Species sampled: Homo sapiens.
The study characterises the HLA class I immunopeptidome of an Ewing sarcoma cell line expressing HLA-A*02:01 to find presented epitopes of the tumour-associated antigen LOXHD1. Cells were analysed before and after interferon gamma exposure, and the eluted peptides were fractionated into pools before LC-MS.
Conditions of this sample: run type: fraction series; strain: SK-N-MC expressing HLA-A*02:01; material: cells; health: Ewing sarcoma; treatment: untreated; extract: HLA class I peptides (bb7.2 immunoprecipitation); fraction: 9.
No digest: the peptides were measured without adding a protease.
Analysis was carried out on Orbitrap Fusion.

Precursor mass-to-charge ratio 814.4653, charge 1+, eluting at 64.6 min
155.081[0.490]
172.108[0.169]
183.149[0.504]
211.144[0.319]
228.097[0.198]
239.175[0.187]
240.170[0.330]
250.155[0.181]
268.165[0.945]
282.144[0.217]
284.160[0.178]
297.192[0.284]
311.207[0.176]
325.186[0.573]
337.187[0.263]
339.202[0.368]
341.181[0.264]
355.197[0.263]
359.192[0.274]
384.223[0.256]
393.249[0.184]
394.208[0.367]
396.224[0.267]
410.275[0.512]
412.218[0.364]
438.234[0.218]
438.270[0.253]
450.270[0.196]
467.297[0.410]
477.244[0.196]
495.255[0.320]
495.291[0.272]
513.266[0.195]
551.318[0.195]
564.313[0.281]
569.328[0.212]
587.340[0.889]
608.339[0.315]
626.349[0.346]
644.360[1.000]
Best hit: AVGPLGSTI, probability 0.99
Mods: none
Calculated mass: 813.4596 Da
Precursor error: -2.0 ppm
Intensity explained: 49%
Bonds covered: 5 of 8
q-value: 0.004
Protein match: DAZ-associated protein 2 (DAZAP2, Q15038)
Species: Homo sapiens
Order not shown by the fragments: A1-V2, S7-I9
Fragment assignments:
| m/z | ion |
|---|---|
| 268.165 | int. GPL |
| 297.192 | a4 |
| 325.186 | b4 |
| 355.197 | int. PLGS |
| 359.192 | y4-H2O |
| 410.275 | a5 |
| 438.270 | b5 |
| 467.297 | a6 |
| 495.291 | b6 |
| 564.313 | b7-H2O |
| 569.328 | y6-H2O |
| 587.340 | y6 |
| 626.349 | y7-H2O |
| 644.360 | y7 |